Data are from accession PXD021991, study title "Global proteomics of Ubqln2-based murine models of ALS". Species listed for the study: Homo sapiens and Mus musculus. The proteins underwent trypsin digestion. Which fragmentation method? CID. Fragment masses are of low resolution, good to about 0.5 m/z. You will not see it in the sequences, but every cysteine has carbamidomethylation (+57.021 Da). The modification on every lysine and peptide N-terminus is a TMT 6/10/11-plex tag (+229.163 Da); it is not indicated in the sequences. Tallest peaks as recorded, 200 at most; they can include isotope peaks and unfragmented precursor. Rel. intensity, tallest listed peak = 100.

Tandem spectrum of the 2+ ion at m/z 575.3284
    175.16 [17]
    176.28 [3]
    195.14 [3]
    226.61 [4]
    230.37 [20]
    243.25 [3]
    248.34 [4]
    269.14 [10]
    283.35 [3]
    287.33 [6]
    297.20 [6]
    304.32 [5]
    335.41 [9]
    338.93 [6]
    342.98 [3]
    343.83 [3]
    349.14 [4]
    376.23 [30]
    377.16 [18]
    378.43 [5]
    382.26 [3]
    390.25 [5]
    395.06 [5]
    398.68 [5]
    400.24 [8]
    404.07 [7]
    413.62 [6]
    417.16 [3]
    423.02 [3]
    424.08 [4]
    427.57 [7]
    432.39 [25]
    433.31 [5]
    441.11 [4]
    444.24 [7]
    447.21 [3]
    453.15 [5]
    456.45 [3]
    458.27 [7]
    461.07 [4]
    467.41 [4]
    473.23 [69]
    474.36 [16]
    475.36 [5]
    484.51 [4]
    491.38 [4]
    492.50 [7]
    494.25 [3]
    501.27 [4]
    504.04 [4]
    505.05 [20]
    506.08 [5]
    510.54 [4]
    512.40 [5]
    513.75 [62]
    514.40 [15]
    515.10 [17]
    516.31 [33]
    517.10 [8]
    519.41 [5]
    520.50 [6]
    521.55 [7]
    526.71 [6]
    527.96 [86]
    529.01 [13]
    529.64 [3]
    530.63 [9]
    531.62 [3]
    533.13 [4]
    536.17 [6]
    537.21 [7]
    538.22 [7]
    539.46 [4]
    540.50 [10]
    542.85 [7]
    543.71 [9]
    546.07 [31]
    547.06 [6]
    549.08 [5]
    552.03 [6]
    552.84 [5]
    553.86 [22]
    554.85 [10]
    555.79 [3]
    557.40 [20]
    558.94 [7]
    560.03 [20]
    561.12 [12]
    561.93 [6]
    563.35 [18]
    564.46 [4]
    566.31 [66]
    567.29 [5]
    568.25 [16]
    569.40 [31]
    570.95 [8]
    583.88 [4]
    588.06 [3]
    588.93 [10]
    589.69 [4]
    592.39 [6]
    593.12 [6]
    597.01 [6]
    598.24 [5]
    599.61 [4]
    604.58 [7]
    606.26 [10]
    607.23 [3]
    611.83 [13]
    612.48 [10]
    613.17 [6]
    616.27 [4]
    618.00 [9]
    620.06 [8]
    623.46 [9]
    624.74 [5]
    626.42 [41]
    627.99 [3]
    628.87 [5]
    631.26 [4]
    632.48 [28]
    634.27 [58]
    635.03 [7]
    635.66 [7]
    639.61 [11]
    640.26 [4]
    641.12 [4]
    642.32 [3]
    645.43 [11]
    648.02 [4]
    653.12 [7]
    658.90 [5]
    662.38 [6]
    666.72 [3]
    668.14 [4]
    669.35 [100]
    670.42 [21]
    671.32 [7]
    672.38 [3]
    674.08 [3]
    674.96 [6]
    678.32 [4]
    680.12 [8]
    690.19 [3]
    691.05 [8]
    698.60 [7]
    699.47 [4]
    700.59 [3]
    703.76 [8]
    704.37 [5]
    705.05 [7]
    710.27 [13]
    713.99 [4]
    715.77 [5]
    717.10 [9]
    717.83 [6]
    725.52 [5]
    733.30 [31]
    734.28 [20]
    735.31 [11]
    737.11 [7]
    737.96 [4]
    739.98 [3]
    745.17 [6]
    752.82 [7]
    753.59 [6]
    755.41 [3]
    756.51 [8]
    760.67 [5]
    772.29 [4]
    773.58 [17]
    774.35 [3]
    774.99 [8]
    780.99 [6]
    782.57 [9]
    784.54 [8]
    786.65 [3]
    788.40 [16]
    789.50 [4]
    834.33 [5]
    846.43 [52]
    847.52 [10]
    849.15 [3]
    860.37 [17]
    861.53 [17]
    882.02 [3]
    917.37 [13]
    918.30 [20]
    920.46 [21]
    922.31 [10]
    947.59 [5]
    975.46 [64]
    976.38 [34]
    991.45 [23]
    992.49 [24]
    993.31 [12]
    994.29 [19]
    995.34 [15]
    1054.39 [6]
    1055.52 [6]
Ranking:
* FQEVLER (confident)
Calculated mass: 1148.6393 Da
Intensity explained: 19%
Bonds covered: 6 of 6
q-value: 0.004
Source protein: T-complex protein 11-like protein 1 (Tcp11l1, Q8BTG3)
Position in protein: 250-256
Protein's organism: Mus musculus
Neutral mass: 1148.642 Da
Peak assignments:
175.16,y1
349.14,a1
377.16,b1
417.16,y3
516.31,y4
566.31,prec-H2O²⁺
606.26,a3
616.27,b3-H2O
634.27,b3
645.43,y5
733.30,b4
846.43,b5
847.52,b5 13C
975.46,b6
976.38,b6 13C